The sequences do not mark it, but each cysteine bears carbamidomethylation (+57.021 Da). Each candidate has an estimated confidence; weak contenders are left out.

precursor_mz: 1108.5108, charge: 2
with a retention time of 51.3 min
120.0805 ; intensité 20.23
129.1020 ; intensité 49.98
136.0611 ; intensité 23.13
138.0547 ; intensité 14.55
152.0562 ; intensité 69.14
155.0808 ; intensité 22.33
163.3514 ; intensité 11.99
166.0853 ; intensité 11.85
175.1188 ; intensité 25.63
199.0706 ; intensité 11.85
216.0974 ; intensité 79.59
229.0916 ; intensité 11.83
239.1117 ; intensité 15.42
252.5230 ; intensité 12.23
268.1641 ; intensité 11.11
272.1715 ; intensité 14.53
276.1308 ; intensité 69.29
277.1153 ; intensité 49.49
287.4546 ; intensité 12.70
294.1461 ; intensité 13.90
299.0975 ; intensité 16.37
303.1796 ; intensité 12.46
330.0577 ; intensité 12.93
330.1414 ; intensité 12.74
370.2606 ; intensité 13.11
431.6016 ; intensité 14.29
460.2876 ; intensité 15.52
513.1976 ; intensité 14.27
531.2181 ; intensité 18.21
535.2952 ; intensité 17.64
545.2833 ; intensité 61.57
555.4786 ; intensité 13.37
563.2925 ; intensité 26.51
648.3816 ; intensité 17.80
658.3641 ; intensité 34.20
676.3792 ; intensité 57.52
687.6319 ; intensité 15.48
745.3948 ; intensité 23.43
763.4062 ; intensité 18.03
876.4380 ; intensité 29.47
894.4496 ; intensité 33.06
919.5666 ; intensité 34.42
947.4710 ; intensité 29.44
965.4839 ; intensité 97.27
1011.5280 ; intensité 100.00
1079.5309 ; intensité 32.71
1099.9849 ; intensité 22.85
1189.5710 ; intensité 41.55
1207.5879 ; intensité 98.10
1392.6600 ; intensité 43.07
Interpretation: HTGPGLLSMANQGQNTNNSQF
Certainty: 99%
Monoisotopic mass: 2215.0076 Da | Mass error: -0.3 ppm | Bond coverage: 11 of 20 | Source protein: E3 SUMO-protein ligase RanBP2 (RANBP2, P49792) | Position in protein: 3152-3172 | Observed mass: 2215.007 Da | Specificity: one end was not made by the enzyme
Ion assignments: imm F (120.08) | internal-GP (155.08) | y1+ (166.09) | internal-NT (216.10) | internal-NN (229.09) | b2+ (239.11) | internal-PGL (268.16) | y2-NH3+ (277.12) | y2+ (294.15) | internal-NTN (330.14) | a6+ (535.30) | b6-H2O+ (545.28) | b6+ (563.29) | a7+ (648.38) | b7-H2O+ (658.36) | b7+ (676.38) | b8-H2O+ (745.39) | b8+ (763.41) | b9-H2O+ (876.44) | b9+ (894.45) | b10-H2O+ (947.47) | b10+ (965.48) | b11+ (1079.53) | precursor-NH3++ (1099.98) | b12-H2O+ (1189.57) | b12+ (1207.59) | b14+ (1392.66)

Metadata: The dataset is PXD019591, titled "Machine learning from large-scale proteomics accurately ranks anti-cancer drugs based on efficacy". The sample is from Homo sapiens. The sample: material: cancer cell line. Proteins were proteolysed with trypsin. Instrument: Q Exactive Plus.